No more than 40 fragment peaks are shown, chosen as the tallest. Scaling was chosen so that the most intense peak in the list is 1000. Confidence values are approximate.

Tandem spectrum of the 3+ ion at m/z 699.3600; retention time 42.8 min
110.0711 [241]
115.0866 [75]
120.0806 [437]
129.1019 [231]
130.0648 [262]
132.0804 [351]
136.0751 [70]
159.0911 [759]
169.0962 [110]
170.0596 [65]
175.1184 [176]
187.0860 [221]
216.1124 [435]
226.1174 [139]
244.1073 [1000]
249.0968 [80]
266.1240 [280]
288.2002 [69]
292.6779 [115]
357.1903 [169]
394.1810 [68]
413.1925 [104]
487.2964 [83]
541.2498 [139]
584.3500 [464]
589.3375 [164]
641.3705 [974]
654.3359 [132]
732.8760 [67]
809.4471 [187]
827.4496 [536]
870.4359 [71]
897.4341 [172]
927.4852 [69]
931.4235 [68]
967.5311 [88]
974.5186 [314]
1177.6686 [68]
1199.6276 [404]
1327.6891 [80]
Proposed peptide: GWLFQHQPQFWGPAQIR
Match probability: 98%
Mods: none
Chemical formula: C101H138N28O22
Calculated monoisotopic mass: 2095.0540 Da
Precursor mass error: +2.0 ppm
Matched intensity: 78%
Bonds covered: 12 of 16
Species: Homo sapiens
Stretches of unproven order: G1-W2, F4-Q5, P8-Q9, A14-Q15
Fragment matches:
mz,ion
244.11,b2
641.37,y6
159.09,W immonium
827.45,y7
584.35,y5
120.08,F immonium
216.11,a2
1199.63,y10
974.52,y8
266.12,int. QH
110.07,H immonium
175.12,y1
897.43,b7
357.19,b3
541.25,int. FQHQ
226.12,int. QP
292.68,y5^2
169.10,int. PA
413.19,int. FQH
487.30,y4
1327.69,y11
870.44,y14^2
288.20,y2
394.18,int. QHQ
732.88,y12^2

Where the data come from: Species sampled: Homo sapiens. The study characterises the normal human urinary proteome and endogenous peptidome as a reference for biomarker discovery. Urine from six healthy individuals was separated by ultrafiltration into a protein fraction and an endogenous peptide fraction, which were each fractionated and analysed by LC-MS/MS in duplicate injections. Sample conditions: material: urine; clinical group: healthy; extract: protein fraction (ultrafiltration retentate, digested); fraction: fraction 7-9; method: LC-MS/MS, Q Exactive. Ions fragmented via HCD.